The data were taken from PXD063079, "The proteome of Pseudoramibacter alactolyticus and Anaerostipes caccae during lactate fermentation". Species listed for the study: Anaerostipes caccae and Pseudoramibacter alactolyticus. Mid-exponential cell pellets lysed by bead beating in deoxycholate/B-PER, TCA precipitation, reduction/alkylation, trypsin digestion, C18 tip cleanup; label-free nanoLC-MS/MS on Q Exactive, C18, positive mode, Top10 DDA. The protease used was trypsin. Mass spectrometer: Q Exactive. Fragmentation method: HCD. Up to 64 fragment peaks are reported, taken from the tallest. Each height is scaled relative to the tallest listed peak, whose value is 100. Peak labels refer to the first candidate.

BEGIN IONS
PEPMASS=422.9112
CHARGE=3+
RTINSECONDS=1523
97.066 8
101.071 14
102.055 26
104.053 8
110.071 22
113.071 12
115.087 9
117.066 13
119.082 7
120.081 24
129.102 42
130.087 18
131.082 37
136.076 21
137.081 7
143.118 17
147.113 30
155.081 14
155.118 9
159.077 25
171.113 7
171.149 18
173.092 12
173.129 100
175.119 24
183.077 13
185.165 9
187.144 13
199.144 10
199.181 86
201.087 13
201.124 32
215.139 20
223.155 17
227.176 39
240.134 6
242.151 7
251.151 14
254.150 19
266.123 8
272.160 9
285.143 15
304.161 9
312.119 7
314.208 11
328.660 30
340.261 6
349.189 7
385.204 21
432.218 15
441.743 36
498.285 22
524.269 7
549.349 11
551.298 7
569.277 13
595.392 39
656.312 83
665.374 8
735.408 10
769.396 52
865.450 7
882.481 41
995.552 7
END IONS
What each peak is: 175.12 y1 | 304.16 y2 | 432.22 y3 | 569.28 y4 | 285.14 y4^2 | 656.31 y5 | 328.66 y5^2 | 769.40 y6 | 385.20 y6^2 | 882.48 y7 | 441.74 y7^2 | 498.29 y8^2 | 159.08 b2 | 272.16 b3 | 865.45 y7-NH3 | 254.15 b3-H2O | 131.08 a2 | 314.21 internal SLI | 340.26 internal LIL | 101.07 imm Q | 102.06 imm E | 110.07 imm H
Best match: ASLILISHQER (99%)
Modified residues: none
Molecular formula: C55H95N17O17
Calculated monoisotopic mass: 1265.7092 Da
Intensity explained: 41%
Backbone bonds with an ion: 9 of 10
Protein match: FeS assembly ATPase SufC (ANACAC_00901, B0MBW1)
Location: 188-198
Species: Anaerostipes caccae
Measured neutral mass: 1265.712 Da
Order taken from the database: A1-S2